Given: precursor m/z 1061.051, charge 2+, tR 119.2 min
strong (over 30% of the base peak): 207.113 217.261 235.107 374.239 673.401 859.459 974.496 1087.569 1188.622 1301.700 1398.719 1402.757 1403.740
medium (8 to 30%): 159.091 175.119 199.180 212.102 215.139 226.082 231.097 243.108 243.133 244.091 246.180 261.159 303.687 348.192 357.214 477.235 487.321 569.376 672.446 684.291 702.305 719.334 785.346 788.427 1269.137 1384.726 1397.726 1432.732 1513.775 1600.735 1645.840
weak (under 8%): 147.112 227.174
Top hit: SFLENQTLTLDADWLQVK
Certainty: very high, 99%
Modifications: none
Theoretical neutral mass: 2120.0790 Da
Matched intensity: 73%
Species: Streptococcus mutans
Residues whose order the peaks leave open: S1-F2, N5-Q6
Peak assignments:
147.112: y(1)+
159.091: imm W
207.113: a(2)+
215.139: internal TL
226.082: internal EN-H2O
235.107: b(2)+
243.108: internal NQ
243.133: internal LE
244.091: internal EN
246.180: y(2)+
261.159: internal FL
348.192: b(3)+
357.214: y(3)-NH3+
374.239: y(3)+
477.235: b(4)+
487.321: y(4)+
673.401: y(5)+
702.305: b(6)-NH3+
719.334: b(6)+
788.427: y(6)+
859.459: y(7)+
974.496: y(8)+
1087.569: y(9)+
1188.622: y(10)+
1301.700: y(11)+
1384.726: y(12)-H2O+
1402.757: y(12)+
1513.775: y(13)-NH3+

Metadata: The sample derives from Streptococcus mutans serotype C. Sample conditions: material: cytoplasmic membrane; medium: Terleckyj defined medium; genotype: wild type. The sample was digested using trypsin. Acquisition was done on Q Exactive HF.